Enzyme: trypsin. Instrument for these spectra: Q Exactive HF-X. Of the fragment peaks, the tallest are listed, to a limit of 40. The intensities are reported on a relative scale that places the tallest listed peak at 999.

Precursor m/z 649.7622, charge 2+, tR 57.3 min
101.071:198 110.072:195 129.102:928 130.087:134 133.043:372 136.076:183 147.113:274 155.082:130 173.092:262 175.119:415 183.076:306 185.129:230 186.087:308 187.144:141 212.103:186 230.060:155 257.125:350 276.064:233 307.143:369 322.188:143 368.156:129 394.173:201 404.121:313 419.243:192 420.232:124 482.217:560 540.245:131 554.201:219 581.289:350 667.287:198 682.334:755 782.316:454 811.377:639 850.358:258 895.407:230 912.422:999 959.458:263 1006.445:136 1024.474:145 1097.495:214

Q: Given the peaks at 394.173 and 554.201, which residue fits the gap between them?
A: gap=160.028; residue=cysteine (C) with carbamidomethylation; residue mass=160.031

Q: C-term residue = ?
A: Lysine, symbol K.

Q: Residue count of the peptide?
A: Its length is 10 residues.

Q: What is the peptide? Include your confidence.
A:
1) C(cam)DQIDLC(cam)SC(cam)K: near certain

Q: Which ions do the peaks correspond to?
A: 147.11 -> y1 | 307.14 -> y2 | 394.17 -> y3 | 554.20 -> y4 | 667.29 -> y5 | 782.32 -> y6 | 895.41 -> y7 | 276.06 -> b2 | 404.12 -> b3 | 129.10 -> y1-H2O | 130.09 -> y1-NH3 | 1006.45 -> y8-NH3 | 133.04 -> a1 | 101.07 -> imm. Q

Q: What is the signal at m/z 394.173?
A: The ion observed at m/z 394.173 is y3. It represents the last 3 residues (SCK), charge 1+.

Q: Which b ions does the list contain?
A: b2 and b3.

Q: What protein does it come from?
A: Autophagy-related protein 27 (DPMN_062110, A0A9D4C966, Dreissena polymorpha), residues 48 to 57.

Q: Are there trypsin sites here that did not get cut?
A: No missed sites.